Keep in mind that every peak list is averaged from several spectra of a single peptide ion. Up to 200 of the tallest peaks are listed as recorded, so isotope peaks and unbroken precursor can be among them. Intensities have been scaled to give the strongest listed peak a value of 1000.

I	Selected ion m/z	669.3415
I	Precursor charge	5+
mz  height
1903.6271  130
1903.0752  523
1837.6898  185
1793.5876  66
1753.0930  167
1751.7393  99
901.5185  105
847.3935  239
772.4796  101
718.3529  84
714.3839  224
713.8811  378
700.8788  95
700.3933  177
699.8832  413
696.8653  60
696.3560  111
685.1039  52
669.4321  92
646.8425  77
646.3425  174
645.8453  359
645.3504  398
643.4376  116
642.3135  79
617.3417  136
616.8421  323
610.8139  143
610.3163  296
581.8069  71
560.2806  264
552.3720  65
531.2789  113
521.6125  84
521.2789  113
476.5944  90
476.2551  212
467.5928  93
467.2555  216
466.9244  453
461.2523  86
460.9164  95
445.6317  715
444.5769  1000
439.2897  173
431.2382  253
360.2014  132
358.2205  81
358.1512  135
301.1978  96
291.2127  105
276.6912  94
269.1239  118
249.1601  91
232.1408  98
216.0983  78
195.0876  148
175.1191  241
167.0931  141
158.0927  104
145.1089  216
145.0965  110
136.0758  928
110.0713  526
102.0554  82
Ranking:
1) [iTRAQ4plex]-SQAETGEIK[iTRAQ4plex]GHYLNATAGTC[Carbamidomethyl]EEM[Oxidation]IK[iTRAQ4plex]R - 0.90
Chemical formula: C132[13C]9H232N39[15N]3O47S2
Explained intensity: 50%
Cleavages seen: 11 of 25
From protein: Ribulose bisphosphate carboxylase large chain (rbcL, O03042)
Protein positions: 228-253
Order taken from the database: T5-G6, I8-K9, Y12-A17, G18-K25
Fragment annotation:
* 175.1191 = y1 +R
* 642.3135 = y9^2
* 232.1408 = b1 +[iTRAQ4plex]-S
* 360.2014 = b2 +Q
* 431.2382 = b3 +A
* 560.2806 = b4 +E
* 718.3529 = b6 +TG
* 847.3935 = b7 +E
* 616.8421 = b9^2 +IK[iTRAQ4plex]
* 645.3504 = b10^2 +G
* 713.8811 = b11^2 +H
* 476.2551 = b11^3
* 158.0927 = y1-NH3
* 643.4376 = y4-CH4SO
* 772.4796 = y5-CH4SO
* 901.5185 = y6-CH4SO
* 610.3163 = y9-CH4SO^2
* 358.1512 = int(GHY)
* 102.0554 = Imm-E
* 110.0713 = Imm-H
* 136.0758 = Imm-Y
* 145.1089 = tag ion
* 476.5944 = b11^3+i
* 610.8139 = y9-CH4SO^2+i
* 617.3417 = b9^2+i
* 645.8453 = b10^2+i
* 646.3425 = b10^2+2i
* 646.8425 = b10^2+3i
* 714.3839 = b11^2+i

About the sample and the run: Organism: Arabidopsis thaliana. Fragmentation | HCD.